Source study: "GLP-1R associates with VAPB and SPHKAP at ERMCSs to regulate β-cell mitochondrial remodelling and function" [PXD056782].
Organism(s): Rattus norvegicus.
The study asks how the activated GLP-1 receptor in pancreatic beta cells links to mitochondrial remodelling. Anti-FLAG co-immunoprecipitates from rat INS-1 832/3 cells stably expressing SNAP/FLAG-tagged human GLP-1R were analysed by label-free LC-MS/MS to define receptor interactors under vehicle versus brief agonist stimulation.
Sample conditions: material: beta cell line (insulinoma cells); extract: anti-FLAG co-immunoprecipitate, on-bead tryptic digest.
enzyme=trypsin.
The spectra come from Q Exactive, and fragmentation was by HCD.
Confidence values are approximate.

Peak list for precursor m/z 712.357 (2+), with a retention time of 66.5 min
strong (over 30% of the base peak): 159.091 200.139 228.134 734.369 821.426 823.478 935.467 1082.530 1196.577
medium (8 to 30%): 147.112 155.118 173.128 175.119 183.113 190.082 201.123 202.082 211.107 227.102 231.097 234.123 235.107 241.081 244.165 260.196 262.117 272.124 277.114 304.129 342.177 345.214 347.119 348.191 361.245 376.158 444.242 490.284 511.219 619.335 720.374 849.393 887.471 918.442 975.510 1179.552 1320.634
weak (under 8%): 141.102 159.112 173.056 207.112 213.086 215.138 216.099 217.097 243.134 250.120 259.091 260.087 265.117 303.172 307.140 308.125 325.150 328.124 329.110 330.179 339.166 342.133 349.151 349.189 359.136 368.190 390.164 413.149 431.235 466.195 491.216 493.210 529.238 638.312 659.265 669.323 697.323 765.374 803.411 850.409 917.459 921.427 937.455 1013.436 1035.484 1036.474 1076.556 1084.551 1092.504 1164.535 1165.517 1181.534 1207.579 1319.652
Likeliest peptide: NLNFNTTEETLK
Certainty: 0.99
Modifications: none | Theoretical neutral mass: 1422.6991 Da | Backbone bonds with an ion: 10 of 11 | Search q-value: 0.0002 | Organism: Rattus norvegicus | Measured neutral mass: 1422.699 Da | Residues whose order the peaks leave open: N1-L2
Fragment assignments: 147.112: y1+; 200.139: a2+; 211.107: b2-NH3+; 228.134: b2+; 260.196: y2+; 325.150: b3-NH3+; 342.177: b3+; 361.245: y3+; 376.158: int(NFN); 490.284: y4+; 619.335: y5+; 720.374: y6+; 803.411: y7-H2O+; 821.426: y7+; 917.459: y8-H2O+; 918.442: y8-NH3+; 935.467: y8+; 1082.530: y9+; 1164.535: b10+; 1179.552: y10-NH3+; 1196.577: y10+